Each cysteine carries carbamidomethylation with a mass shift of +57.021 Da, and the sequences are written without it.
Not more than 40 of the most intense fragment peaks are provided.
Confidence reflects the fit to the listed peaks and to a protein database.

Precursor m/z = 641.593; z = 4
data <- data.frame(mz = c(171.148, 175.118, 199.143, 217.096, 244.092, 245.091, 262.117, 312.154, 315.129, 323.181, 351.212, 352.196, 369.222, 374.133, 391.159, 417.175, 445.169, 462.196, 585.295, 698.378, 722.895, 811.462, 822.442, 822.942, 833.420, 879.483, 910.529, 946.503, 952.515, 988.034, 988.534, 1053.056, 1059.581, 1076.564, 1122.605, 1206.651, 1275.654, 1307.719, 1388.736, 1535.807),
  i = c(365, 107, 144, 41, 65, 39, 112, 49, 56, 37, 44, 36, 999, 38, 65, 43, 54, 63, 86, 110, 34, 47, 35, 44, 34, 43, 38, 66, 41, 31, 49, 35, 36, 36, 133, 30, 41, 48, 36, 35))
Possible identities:
1) VVFNEAFIAQHGKPDVIITDPPR | 0.99
Monoisotopic mass: 2562.3595 Da
Matched intensity: 82%
Bond coverage: 13 of 22
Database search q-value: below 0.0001
Source protein: RNA methyltransferase, TrmA family (Fjoh_2500, A5FGZ1)
Location: 382-404
Neutral mass: 2562.343 Da
Residues the ladder does not order: F3-E5, F7-I8, A9-Q10, G12-K13, P14-D15, T19-D20
Labelled peaks:
175.118 y1+
369.222 y3+
585.295 y5+
698.378 y6+
811.462 y7+
910.529 y8+
1122.605 y10+
1307.719 y12+
722.895 y13++
822.442 y15++
952.515 y17++
988.034 y18++
199.143 b2+
351.212 y3-H2O+
352.196 y3-NH3+
171.148 a2+
244.092 internal-NE
262.117 internal-FN
312.154 internal-PDV
315.129 internal-NEA
323.181 internal-HGK
391.159 internal-FNE
462.196 internal-FNEA
822.942 y15++ iso1
988.534 y18++ iso1

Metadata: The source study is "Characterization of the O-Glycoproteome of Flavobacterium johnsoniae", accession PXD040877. The sample was sourced from Flavobacterium johnsoniae UW101. Recorded for this sample: strain: UW101; material: soluble fraction; extract: SDS-PAGE gel bands, trypsin digest. Proteolytic enzyme: trypsin. Run on Orbitrap Fusion Lumos.